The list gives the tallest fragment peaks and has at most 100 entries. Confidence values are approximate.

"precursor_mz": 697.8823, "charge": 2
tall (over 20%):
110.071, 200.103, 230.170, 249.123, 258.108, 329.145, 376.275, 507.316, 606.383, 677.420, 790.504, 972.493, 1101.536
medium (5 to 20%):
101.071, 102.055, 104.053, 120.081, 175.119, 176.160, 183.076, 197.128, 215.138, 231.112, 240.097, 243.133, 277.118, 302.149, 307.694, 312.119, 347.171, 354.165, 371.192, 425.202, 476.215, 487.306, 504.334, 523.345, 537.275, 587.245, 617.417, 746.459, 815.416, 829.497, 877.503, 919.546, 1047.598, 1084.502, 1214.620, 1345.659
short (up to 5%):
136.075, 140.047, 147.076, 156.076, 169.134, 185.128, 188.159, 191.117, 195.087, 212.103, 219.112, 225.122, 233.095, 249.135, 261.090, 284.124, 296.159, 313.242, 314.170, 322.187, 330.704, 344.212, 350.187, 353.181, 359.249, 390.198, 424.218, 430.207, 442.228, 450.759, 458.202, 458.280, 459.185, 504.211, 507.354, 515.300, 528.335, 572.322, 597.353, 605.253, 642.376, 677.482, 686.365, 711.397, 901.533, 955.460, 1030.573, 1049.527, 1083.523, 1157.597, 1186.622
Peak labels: y4+ 677.420 | y2+ 507.316 | y1+ 376.275 | tag ion 230.170 | y3+ 606.383 | y5+ 790.504 | internal AQ 200.103 | a2+ 249.123 | internal QE 258.108 | internal AQE 329.145 | y6+ 919.546 | b2+ 277.118 | imm Q 101.071 | a1+ 102.055 | imm F 120.081 | internal FAQ 347.171 | imm M 104.053 | b5-H2O+ 587.245 | b4+ 476.215 | internal QE-H2O 240.097 | internal QEI 371.192 | internal EI 243.133 | y7+ 1047.598 | internal EI-CO 215.138 | y6-H2O+ 901.533 | b4-H2O+ 458.202 | y7-H2O++ 515.300 | internal EI-H2O 225.122 | internal AQEI 442.228 | internal FA 219.112 | internal QEI-H2O 353.181 | y7-NH3+ 1030.573 | internal IA 185.128 | b5+ 605.253 | internal FA-CO 191.117 | internal EIA 314.170 | y1-NH3+ 359.249 | internal EIA-H2O 296.159 | b4-NH3+ 459.185
Peptide matches:
1. EFAQEIAVMK[TMT6plex] [very strong, 99%]
PTMs: a TMT 6/10/11-plex tag on K10 | Precursor error: +1.6 ppm | Explained intensity: 63% | Cleavages seen: 8 of 9 | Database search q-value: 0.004 | Source protein: Uncharacterized protein (NEMVEDRAFT_v1g211132, A7SER3) | Residues: 194-203 | Taxon: Nematostella vectensis | Observed mass: 1393.750 Da

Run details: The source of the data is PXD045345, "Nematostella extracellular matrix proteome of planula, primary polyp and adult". The biological source of the sample is Nematostella vectensis. Recorded for this sample: material: decellularized mesoglea (extracellular matrix). Protease for the digest: trypsin. Source instrument: Q Exactive.